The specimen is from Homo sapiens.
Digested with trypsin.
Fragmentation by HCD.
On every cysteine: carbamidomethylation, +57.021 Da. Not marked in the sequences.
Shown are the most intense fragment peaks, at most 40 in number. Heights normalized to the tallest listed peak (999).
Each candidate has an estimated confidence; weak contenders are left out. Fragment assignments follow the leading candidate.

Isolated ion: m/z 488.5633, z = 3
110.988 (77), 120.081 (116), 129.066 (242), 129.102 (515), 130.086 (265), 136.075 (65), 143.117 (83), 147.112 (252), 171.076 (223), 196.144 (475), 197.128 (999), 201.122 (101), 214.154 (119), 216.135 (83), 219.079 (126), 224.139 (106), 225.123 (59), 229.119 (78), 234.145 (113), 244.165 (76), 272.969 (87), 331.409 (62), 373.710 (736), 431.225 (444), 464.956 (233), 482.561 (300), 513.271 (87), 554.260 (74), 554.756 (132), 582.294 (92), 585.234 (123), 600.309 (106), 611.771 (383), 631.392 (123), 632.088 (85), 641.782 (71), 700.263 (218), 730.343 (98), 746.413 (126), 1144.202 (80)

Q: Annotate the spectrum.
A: y_1 +K (147.112) | y_2 +S (234.145) | y_5 +RQL (631.392) | y_6 +D (746.413) | y_6^2 (373.710) | y_7^2 +N(deam) (431.225) | y_9^2 +MD (554.260) | y_10^2 +D (611.771) | y_1-H2O (129.102) | y_1-NH3 (130.086) | y_2-H2O (216.135) | b_2-H2O (224.139) | b_2-NH3 (225.123) | b_5-H2O (585.234) | b_6-H2O (700.263) | a_2 (214.154) | p-H2O^3 (482.561) | LS internal (201.122) | ID internal (229.119)

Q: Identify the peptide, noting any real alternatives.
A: QIDMDN(deam)DRQLSK 0.99